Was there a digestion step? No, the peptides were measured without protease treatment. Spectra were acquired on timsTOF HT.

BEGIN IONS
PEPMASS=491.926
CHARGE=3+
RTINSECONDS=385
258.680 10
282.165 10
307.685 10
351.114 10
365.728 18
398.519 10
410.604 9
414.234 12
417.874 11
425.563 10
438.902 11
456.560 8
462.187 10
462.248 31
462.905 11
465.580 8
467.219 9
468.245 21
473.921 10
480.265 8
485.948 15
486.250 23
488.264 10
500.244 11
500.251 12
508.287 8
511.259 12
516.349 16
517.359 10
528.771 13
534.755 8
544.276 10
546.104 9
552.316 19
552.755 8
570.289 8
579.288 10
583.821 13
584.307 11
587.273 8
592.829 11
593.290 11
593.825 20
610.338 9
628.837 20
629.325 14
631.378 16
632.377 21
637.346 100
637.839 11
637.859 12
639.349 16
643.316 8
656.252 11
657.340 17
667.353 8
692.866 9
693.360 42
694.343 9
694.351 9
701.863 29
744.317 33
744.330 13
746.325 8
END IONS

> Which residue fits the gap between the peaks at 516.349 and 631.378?
The observed gap, 115.029, agrees with the residue mass of aspartate (D), 115.027.

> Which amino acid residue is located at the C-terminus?
A (alanine).

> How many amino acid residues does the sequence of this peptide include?
14 residues in total.

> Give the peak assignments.
516.349	y5+
258.680	y5++
631.378	y6+ +D
365.728	y7++ +V
637.346	y12++
701.863	y13++ +E
468.245	y13+++
500.244	b5+
744.317	b7+ +ED
692.866	b13++
307.685	y6-NH3++
414.234	y8-H2O++
628.837	y12-NH3++
693.360	y13-NH3++
534.755	b10-H2O++
486.250	precursor-NH3+++

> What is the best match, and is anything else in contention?
AEGNKEDVDKAVKA
ID confidence: firm, 99%
Alternatives: n/a